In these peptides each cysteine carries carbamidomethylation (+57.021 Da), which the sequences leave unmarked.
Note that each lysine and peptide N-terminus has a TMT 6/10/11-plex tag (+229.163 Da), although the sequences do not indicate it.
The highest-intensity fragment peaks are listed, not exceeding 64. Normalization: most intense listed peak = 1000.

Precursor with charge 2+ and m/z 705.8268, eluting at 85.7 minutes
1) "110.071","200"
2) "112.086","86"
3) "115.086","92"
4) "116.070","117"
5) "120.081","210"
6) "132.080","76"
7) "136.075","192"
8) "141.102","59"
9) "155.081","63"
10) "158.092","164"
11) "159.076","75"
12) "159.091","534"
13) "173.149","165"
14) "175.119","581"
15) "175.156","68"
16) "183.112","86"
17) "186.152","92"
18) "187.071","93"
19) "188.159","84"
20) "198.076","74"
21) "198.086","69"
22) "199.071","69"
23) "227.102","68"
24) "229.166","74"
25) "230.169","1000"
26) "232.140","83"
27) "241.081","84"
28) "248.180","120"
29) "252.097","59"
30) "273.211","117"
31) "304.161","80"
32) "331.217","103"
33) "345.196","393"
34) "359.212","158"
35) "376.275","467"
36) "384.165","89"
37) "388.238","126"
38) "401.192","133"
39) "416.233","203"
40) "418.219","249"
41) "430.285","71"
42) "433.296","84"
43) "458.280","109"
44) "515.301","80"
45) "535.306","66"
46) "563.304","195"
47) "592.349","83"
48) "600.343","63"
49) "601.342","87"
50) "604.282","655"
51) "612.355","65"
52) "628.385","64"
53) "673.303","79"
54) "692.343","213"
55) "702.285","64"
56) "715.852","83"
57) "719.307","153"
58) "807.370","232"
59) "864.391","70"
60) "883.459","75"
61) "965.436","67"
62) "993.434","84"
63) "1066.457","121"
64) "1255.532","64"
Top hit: DAFEN(deam)GEWGR 99%
Elemental formula: C59[13C]4H88N15[15N]O21 | Monoisotopic mass: 1409.6414 Da | Mass error: -1.7 ppm | Share of listed intensity explained: 60% | Bonds covered: 9 of 9 | Source protein: Mitochondrial 10-formyltetrahydrofolate dehydrogenase (ALDH1L2, Q3SY69) | Taxon: Homo sapiens | Stretches of unproven order: none
Ion assignments:
ion	m/z
imm R-NH3	112.086
imm F	120.081
y1-NH3	158.092
internal-GE-CO	159.076
imm W	159.091
y1	175.119
internal-GE	187.071
intact tag	230.169
y2	232.140
b1	345.196
a2	388.238
y3-NH3	401.192
b2	416.233
y3	418.219
a3	535.306
b3	563.304
y5	604.282
b4	692.343
y6-NH3	702.285
y6	719.307
b5	807.370
b6	864.391
a7	965.436
b7	993.434
y9	1066.457

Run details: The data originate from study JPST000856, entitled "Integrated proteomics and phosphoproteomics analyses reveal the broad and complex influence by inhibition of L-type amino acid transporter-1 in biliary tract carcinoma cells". Organism: Homo sapiens. Experimental condition: strain: HuCCT1; material: biliary tract cancer cells; extract: whole proteome. Digestion of the proteins employed trypsin. The instrument in this experiment was Q Exactive.